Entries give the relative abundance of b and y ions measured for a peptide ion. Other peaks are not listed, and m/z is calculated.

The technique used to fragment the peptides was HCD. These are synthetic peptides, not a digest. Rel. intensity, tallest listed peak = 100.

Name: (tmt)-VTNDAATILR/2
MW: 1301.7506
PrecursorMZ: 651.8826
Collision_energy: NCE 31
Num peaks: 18
175.119 46 y1
288.203 4 y2
329.239 29 b1
401.287 3 y3
430.286 6 b2
502.335 3 y4
544.329 4 b3
573.372 5 y5
644.409 100 y6
659.356 85 b4
730.393 18 b5
759.436 8 y7
801.430 28 b6
873.479 15 y8
902.478 47 b7
974.527 75 y9
1015.562 25 b8
1128.646 28 b9

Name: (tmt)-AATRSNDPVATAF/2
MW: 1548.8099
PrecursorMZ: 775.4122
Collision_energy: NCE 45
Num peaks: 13
166.086 20 y1
237.123 8 y2
301.207 15 b1
372.244 16 b2
415.738 12 b6^2+
473.251 100 b7^2+
521.778 11 b8^2+
571.312 7 b9^2+
606.830 4 b10^2+
629.393 1 b4
657.354 1 b11^2+
830.468 3 b6
945.495 15 b7

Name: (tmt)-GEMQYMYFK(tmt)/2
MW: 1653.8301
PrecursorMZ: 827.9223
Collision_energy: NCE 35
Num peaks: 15
287.192 16 b1
376.276 100 y1
416.234 66 b2
523.344 55 y2
547.275 43 b3
675.333 78 b4
686.407 45 y3
817.448 32 y4
838.397 62 b5
969.437 53 b6
980.511 24 y5
1108.570 10 y6
1132.500 28 b7
1239.610 11 y7
1279.569 12 b8

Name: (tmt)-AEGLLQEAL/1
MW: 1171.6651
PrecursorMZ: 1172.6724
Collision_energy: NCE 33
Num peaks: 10
203.139 1 y2
301.207 21 b1
430.250 41 b2
460.240 1 y4
487.271 41 b3
600.355 100 b4
713.440 72 b5
841.498 53 b6
970.541 51 b7
1041.578 24 b8

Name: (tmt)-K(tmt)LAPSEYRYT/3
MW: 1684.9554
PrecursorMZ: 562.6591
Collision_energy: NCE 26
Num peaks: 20
120.066 3 y1
283.129 5 y2
294.218 9 b1^2+
350.760 17 b2^2+
386.278 100 b3^2+
434.805 2 b4^2+
458.214 6 y7^2+
478.321 3 b5^2+
542.842 84 b6^2+
587.428 1 b1
602.293 36 y4
624.374 7 b7^2+
700.512 1 b2
731.336 2 y5
771.549 5 b3
783.956 1 b9^2+
818.368 3 y6
915.421 46 y7
986.458 7 y8
1099.542 4 y9

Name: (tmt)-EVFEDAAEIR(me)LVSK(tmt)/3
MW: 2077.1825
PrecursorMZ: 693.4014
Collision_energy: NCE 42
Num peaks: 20
359.213 100 b1
376.276 30 y1
458.281 57 b2
463.308 74 y2
479.834 73 y6^2+
544.355 5 y7^2+
562.376 49 y3
605.350 25 b3
615.393 52 y9^2+
672.906 8 y10^2+
675.460 54 y4
734.392 18 b4
737.427 9 y11^2+
810.962 5 y12^2+
849.419 74 b5
851.964 5 b13^2+
860.496 7 y13^2+
920.456 29 b6
991.493 24 b7
1120.536 31 b8

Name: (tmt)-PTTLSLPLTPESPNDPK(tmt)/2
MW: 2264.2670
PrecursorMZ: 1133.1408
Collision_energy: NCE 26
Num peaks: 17
376.276 1 y1
428.271 2 b2
473.328 100 y2
529.318 3 b3
588.355 1 y3
642.402 7 b4
729.434 9 b5
799.451 5 y5
842.518 31 b6
886.483 4 y6
1052.655 4 b8
1112.578 11 y8
1153.703 12 b9
1213.626 2 y9
1379.798 2 b11
1423.763 9 y11
1792.953 5 b15

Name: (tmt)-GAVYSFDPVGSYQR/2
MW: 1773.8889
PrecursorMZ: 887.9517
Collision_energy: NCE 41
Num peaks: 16
175.119 39 y1
287.192 33 b1
303.178 7 y2
358.229 82 b2
457.297 49 b3
466.241 4 y3
553.273 3 y4
610.294 5 y5
620.361 18 b4
707.393 13 b5
709.363 2 y6
806.416 100 y7
854.461 3 b6
921.442 1 y8
969.488 27 b7
1155.543 1 y10